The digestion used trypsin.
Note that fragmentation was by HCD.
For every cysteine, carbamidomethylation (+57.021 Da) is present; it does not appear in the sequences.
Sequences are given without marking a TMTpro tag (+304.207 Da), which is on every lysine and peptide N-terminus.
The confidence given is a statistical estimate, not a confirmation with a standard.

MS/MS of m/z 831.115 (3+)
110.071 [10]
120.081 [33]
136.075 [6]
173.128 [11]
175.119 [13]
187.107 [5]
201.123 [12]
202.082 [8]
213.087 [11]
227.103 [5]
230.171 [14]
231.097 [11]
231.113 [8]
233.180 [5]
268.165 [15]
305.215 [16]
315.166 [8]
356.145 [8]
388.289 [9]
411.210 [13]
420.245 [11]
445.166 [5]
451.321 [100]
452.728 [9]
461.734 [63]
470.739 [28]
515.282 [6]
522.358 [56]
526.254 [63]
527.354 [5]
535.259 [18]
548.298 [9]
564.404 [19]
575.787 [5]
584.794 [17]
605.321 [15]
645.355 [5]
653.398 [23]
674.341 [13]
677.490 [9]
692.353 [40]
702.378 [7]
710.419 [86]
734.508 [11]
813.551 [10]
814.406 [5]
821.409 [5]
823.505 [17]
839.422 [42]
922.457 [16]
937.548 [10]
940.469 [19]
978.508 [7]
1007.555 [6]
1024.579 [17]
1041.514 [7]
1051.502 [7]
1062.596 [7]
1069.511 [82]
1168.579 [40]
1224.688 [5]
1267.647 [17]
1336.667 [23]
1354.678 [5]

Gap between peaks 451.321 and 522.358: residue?
That is a gap of 71.037, so it matches alanine (A) (residue mass 71.037).

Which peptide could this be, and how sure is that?
DQGSFTEVVSISNLGMAK
How sure: very strong

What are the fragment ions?
* 451.321 = y1+
* 522.358 = y2+
* 653.398 = y3+
* 710.419 = y4+
* 823.505 = y5+
* 937.548 = y6+
* 1024.579 = y7+
* 1224.688 = y9+
* 420.245 = b1+
* 548.298 = b2+
* 605.321 = b3+
* 692.353 = b4+
* 839.422 = b5+
* 940.469 = b6+
* 1069.511 = b7+
* 1168.579 = b8+
* 1267.647 = b9+
* 1354.678 = b10+
* 1007.555 = y7-NH3+
* 674.341 = b4-H2O+
* 821.409 = b5-H2O+
* 922.457 = b6-H2O+
* 1051.502 = b7-H2O+
* 1336.667 = b10-H2O+
* 1041.514 = a7+
* 173.128 = internal-SI-CO
* 187.107 = internal-VS
* 201.123 = internal-SI
* 202.082 = internal-SN
* 213.087 = internal-TE-H2O
* 231.097 = internal-TE
* 315.166 = internal-ISN
* 120.081 = immonium F
* 305.215 = cleaved tag